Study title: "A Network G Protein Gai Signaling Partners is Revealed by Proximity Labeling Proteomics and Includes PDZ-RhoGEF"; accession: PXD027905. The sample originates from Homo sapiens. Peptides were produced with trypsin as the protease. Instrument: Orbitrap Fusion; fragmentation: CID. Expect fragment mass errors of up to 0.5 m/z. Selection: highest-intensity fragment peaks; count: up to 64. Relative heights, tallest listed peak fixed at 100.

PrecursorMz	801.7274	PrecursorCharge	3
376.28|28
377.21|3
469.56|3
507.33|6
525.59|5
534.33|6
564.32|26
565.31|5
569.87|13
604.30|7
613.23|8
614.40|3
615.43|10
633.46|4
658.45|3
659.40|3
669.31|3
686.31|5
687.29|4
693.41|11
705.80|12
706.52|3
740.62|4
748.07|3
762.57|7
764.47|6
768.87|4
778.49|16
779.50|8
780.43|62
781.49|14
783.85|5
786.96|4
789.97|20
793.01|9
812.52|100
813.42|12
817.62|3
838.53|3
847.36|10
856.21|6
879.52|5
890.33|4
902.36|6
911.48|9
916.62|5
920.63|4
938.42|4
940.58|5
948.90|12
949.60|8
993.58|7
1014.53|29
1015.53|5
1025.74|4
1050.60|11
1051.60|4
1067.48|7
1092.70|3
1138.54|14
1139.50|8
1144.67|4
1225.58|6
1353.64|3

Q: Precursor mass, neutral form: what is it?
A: From (m/z − 1.00728) × 3 we get 2402.160 Da.

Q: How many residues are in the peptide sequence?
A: 18 residues in total.

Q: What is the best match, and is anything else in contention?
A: (tmt)-GTNIYC(cam)EASQGNVSEGMK(tmt)
Certainty: 99%
Close rivals: -

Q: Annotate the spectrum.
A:
376.28 → y1
507.33 → y2
564.32 → y3
693.41 → y4
780.43 → y5
879.52 → y6
993.58 → y7
1050.60 → y8
633.46 → y10(2+)
615.43 → b4
778.49 → b5
938.42 → b6
1067.48 → b7
1138.54 → b8
569.87 → b8(2+)
1225.58 → b9
613.23 → b9(2+)
1353.64 → b10
705.80 → b11(2+)
812.52 → b13(2+)
948.90 → b16(2+)
1014.53 → b17(2+)
604.30 → b9-18(2+)
911.48 → b15-18(2+)
377.21 → y1+i
565.31 → y3+i
779.50 → b5+i
781.49 → y5+i
1051.60 → y8+i
1139.50 → b8+i

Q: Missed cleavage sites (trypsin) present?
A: Missed cleavages: none.